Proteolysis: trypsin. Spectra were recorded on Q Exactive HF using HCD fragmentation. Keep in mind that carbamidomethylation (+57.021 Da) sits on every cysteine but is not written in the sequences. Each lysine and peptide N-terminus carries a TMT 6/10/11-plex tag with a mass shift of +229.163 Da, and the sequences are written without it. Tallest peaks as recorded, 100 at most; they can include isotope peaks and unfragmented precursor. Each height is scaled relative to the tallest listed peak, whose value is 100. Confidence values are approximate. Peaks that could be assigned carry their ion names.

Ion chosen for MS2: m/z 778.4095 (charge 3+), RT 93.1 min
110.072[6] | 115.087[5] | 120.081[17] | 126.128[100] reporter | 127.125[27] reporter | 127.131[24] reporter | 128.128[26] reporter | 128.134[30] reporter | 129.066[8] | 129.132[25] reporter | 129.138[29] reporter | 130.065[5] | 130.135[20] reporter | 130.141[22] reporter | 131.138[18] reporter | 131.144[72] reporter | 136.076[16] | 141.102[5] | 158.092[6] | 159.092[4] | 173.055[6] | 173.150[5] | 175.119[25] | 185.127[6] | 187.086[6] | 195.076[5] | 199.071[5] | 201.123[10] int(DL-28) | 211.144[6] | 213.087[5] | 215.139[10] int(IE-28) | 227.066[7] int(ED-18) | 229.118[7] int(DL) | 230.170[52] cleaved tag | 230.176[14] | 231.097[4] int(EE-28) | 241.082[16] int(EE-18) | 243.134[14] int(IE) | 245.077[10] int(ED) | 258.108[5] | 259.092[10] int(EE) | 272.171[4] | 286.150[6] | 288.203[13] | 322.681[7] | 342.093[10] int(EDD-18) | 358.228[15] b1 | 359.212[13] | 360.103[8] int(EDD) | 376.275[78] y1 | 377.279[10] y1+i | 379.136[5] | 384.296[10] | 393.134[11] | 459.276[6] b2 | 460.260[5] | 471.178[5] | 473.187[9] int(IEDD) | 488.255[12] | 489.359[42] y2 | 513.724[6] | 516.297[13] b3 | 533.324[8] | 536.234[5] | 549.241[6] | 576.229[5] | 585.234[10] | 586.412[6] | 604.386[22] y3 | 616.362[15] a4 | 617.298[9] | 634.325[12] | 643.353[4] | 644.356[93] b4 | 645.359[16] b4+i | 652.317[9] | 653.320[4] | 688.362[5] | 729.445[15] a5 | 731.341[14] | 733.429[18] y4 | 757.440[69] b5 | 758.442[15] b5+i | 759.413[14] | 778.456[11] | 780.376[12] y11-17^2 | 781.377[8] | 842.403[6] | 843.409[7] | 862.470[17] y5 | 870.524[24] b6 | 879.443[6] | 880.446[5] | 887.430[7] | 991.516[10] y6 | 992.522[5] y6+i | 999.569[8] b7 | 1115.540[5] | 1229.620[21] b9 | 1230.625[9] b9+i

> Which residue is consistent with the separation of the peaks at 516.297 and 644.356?
It works out to 128.059, which fits glutamine (Q) (residue mass 128.059).

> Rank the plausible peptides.
QTGQIIEDDLEEEDIK
Match confidence: almost certain
Alternative assignments: none close